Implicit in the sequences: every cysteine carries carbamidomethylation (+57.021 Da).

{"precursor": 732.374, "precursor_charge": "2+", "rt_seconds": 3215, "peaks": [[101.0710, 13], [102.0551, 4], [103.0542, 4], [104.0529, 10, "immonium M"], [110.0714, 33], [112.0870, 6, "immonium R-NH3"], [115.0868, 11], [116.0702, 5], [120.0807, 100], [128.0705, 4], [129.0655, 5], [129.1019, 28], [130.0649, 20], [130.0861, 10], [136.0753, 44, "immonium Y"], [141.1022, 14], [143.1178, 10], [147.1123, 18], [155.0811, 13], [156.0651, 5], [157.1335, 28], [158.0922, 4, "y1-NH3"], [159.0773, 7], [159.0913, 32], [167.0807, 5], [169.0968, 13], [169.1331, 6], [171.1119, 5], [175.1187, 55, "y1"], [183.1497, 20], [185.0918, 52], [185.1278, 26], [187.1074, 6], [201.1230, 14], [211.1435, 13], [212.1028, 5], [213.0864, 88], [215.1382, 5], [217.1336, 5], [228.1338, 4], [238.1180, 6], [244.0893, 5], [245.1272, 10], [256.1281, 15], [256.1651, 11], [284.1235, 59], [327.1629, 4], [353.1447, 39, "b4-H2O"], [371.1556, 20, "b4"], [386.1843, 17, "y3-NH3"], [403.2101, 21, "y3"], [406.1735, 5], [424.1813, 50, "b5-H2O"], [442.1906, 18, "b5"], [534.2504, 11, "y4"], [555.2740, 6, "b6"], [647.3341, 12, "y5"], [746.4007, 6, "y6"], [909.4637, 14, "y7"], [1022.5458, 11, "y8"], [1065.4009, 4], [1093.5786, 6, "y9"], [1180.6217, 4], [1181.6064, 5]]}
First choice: (+26)-DGATALYVLMPMR
Confidence: 70%

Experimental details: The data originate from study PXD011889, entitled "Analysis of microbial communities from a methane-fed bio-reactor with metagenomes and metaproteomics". Conditions of this sample: organism: bioreactor microbial community (Methylocystis, Pseudoxanthomonas, Meiothermus); treatment: methane with selenate as electron acceptor. Proteins were digested with trypsin. These are HCD spectra acquired on Q Exactive Plus.